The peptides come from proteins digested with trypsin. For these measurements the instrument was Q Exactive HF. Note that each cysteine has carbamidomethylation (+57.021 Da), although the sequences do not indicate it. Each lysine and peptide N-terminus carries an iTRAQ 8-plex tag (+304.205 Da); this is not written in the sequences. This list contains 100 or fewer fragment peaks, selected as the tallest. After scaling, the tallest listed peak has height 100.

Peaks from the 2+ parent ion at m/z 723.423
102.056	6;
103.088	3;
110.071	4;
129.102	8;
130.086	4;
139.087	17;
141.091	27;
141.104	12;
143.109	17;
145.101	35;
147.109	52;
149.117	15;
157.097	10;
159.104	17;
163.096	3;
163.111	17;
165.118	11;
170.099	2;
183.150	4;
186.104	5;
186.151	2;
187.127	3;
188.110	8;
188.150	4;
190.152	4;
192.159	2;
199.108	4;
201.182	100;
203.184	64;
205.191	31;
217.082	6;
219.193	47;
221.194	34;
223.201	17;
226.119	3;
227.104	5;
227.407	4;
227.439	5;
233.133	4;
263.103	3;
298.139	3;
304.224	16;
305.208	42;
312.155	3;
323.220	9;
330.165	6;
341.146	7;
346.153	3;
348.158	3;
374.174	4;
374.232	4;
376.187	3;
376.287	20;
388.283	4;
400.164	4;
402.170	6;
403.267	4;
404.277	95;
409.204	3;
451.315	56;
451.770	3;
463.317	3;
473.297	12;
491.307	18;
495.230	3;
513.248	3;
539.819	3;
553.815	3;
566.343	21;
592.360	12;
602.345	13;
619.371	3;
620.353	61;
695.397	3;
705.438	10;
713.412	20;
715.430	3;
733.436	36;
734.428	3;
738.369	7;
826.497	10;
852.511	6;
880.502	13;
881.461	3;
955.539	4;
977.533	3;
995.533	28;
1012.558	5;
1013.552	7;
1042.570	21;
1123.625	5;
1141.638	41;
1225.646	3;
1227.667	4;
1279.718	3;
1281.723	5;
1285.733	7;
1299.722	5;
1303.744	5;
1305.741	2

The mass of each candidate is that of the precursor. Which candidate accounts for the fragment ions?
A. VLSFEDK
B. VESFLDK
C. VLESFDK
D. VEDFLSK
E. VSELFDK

Answer: E (VSELFDK).

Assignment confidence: 99%
Explained peaks:
- 404.277: b_1
- 620.353: b_3
- 451.315: y_1
- 733.436: b_4
- 995.533: b_6
- 566.343: y_2
- 1042.570: y_6
- 376.287: a_1
- 713.412: y_3
- 491.307: b_2
- 602.345: b_3-H2O
- 880.502: b_5
- 473.297: b_2-H2O
- 592.360: a_3
- 826.497: y_4
- 705.438: a_4
- 852.511: a_5
- 330.165: SEL internal
- 102.056: Imm-E
- 955.539: y_5
- 376.187: LFD internal
- 312.155: SEL-H2O internal
- 463.317: a_2
- 977.533: b_6-H2O
- 695.397: y_3-H2O
- 715.430: b_4-H2O